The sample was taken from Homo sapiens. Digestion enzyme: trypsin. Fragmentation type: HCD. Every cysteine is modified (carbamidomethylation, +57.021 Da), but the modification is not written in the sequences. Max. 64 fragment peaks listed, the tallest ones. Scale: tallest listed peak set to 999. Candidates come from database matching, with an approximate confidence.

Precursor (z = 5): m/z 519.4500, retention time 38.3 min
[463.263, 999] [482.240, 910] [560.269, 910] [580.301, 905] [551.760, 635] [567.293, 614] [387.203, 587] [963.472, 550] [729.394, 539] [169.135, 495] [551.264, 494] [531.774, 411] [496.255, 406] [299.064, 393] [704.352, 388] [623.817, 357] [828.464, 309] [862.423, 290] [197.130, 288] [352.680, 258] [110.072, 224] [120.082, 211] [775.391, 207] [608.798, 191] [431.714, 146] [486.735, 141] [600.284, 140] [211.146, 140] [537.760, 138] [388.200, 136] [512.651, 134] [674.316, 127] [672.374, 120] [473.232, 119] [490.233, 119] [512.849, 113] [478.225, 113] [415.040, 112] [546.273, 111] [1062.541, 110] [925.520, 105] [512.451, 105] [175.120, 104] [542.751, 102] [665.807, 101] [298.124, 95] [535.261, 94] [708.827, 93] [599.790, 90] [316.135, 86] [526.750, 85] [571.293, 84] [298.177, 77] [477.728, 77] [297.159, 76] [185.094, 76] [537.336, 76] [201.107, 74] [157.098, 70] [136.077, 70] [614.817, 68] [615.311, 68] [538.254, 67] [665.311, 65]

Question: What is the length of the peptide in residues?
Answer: 23 amino acid residues.

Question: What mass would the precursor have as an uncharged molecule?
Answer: The value is 2592.214 Da, the product of (m/z − 1.00728) and 5.

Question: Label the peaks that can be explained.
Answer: 110.072 [immonium H]; 120.082 [immonium F]; 136.077 [immonium Y]; 157.098 [internal SP-CO]; 169.135 [internal PV-CO]; 175.120 [y1]; 185.094 [internal SP]; 197.130 [internal PV]; 298.124 [internal PMS-H2O]; 298.177 [internal PVT]; 316.135 [internal PMS]; 352.680 [y6^2+]; 387.203 [y11^3+]; 388.200 [y7^2+]; 431.714 [y8^2+]; 473.232 [y9-H2O^2+]; 477.728 [b8-H2O^2+]; 478.225 [b8-NH3^2+]; 482.240 [y9^2+]; 486.735 [b8^2+]; 496.255 [y4]; 531.774 [y10^2+]; 551.264 [b9-H2O^2+]; 551.760 [b9-NH3^2+]; 560.269 [b9^2+]; 567.293 [y5]; 571.293 [y11-H2O^2+]; 580.301 [y11^2+]; 599.790 [b10-H2O^2+]; 600.284 [b10-NH3^2+]; 608.798 [b10^2+]; 614.817 [y12-H2O^2+]; 623.817 [y12^2+]; 665.311 [b11-H2O^2+]; 665.807 [b11-NH3^2+]; 674.316 [b11^2+]; 704.352 [y6]; 708.827 [b12-H2O^2+]; 775.391 [y7]; 862.423 [y8]; 963.472 [y9]; 1062.541 [y10]

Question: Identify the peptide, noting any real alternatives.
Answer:
1) QSHKYQAEFPMSPVTSAHAGTYR (confidence 0.90)

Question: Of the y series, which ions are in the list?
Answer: y1, y4, y5, y6, y7, y8, y9, y10, y11 and y12.

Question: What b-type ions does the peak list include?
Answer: b8, b9, b10 and b11.

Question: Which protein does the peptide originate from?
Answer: Leukocyte immunoglobulin-like receptor subfamily A member 3 (LILRA3, Q8N6C8), residues 374 to 396.